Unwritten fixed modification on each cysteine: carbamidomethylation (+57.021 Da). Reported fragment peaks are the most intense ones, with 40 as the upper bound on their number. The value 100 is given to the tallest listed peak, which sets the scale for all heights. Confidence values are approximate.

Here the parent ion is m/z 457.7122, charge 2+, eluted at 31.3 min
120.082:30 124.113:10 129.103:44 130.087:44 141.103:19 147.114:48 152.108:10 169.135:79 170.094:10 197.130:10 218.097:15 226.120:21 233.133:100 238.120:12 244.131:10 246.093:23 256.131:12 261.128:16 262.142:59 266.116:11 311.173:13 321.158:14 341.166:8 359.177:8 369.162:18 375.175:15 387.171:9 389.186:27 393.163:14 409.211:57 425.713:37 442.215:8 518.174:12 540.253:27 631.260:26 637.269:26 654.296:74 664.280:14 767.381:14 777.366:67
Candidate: M(ox)INMFDK
How sure: confident
Theoretical neutral mass: 913.4038 Da | Mass error: +6.6 ppm | Protein: Peflin (PEF1, Q9UBV8) | Residues: 159-165 | Measured neutral mass: 913.410 Da
Assignments: 120.082: imm F, 129.103: y1-18, 130.087: y1-17, 147.114: y1, 197.130: b2-64, 218.097: int(NM-28), 233.133: a2, 244.131: y2-18, 246.093: int(NM), 261.128: b2, 262.142: y2, 311.173: b3-64, 359.177: int(INM), 375.175: b3, 393.163: int(NMF), 409.211: y3, 425.713: prec-64^2, 442.215: b4-64, 540.253: y4, 637.269: y5-17, 654.296: y5, 767.381: y6

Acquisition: The sample material stems from Homo sapiens. Fragmentation: HCD.